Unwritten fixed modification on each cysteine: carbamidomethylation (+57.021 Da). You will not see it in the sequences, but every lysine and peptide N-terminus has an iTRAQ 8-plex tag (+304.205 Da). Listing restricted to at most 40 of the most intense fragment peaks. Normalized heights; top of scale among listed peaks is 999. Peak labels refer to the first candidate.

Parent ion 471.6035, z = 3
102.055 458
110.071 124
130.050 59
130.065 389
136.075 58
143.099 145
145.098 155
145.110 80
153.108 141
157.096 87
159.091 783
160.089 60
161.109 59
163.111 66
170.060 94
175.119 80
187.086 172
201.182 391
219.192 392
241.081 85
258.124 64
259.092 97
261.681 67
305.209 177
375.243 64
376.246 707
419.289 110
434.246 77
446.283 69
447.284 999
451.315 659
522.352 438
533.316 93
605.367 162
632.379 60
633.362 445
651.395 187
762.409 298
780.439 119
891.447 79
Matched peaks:
451.315: y1 +K
522.352: y2 +A
261.681: y2²⁺
651.395: y3 +E
780.439: y4 +E
376.246: b1 +A
447.284: b2 +A
633.362: b3 +W
762.409: b4 +E
891.447: b5 +E
419.289: a2
605.367: a3
241.081: internal EE-H2O
258.124: internal AW
259.092: internal EE
102.055: imm E
159.091: imm W
305.209: intact tag
First choice: AAWEEAK
Est. probability: 99%
PTMs: only the fixed ones | Formula: C50[13C]14H101N15[15N]2O18 | Precursor mass error: -2.4 ppm | Bond coverage: 6 of 6 | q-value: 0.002 | Source protein: Large ribosomal subunit protein eL14 (C7M84_017296, A0A423SKL5) | Residues: 104-110 | Organism: Penaeus vannamei | Precursor neutral mass: 1411.789 Da

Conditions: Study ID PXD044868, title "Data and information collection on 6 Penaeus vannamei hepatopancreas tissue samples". Organism(s): Penaeus vannamei. Sample details: material: hepatopancreas; treatment: white spot syndrome virus infection; time: 12 h post infection. enzyme=trypsin. Source instrument: Q Exactive HF.